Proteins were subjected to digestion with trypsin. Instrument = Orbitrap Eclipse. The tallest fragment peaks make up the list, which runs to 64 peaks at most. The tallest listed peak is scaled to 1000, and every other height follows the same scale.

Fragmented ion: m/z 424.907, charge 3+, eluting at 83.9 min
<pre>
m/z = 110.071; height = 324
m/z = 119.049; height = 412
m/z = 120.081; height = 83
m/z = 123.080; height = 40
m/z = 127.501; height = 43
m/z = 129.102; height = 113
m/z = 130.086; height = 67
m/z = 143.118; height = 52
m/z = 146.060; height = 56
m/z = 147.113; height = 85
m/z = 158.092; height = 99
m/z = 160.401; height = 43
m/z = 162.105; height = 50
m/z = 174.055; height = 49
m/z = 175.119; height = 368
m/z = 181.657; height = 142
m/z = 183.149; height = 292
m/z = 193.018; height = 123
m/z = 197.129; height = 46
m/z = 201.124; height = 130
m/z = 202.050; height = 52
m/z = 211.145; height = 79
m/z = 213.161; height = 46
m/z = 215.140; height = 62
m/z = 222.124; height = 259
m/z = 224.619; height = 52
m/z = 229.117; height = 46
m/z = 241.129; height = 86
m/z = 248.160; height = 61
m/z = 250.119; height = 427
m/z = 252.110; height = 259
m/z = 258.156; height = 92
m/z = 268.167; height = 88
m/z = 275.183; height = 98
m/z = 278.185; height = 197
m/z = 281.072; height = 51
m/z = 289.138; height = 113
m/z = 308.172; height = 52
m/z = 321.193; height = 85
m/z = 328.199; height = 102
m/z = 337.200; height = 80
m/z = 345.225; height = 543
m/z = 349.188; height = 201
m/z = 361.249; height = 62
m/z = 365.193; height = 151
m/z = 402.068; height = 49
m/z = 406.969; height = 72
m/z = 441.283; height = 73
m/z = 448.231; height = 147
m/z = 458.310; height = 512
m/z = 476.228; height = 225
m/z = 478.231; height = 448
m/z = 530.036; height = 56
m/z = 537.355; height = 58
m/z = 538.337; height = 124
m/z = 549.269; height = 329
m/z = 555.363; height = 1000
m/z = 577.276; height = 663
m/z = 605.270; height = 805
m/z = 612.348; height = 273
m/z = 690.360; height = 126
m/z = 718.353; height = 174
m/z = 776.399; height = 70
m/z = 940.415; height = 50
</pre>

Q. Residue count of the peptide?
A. The peptide has 10 residues.

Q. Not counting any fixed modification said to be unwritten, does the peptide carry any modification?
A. Yes, as follows: dioxidation on W3.

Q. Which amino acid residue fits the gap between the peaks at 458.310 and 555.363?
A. A residue mass of 97.053, that of proline (P), matches the observed gap of 97.053.

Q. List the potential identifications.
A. TRW(diox)EIPIGLR - 90%

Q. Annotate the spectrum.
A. y1-NH3 (158.092); y1 (175.119); int IP-CO (183.149); int IP (211.145); b2-NH3 (241.129); b2 (258.156); int PIG (268.167); y5++ (278.185); y3-NH3 (328.199); y3 (345.225); y4-NH3 (441.283); a3 (448.231); y4 (458.310); b3 (476.228); y5-NH3 (538.337); y5 (555.363); a4 (577.276); b4 (605.270); a5 (690.360); b5 (718.353)

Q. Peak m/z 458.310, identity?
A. The identity of the m/z 458.310 peak is y4: the last 4 residues (IGLR), charge 1+.

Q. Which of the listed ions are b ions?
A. b2, b3, b4 and b5.

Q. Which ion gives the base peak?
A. The peak at m/z 555.363 comes from y5, that is, the last 5 residues (PIGLR), charge 1+.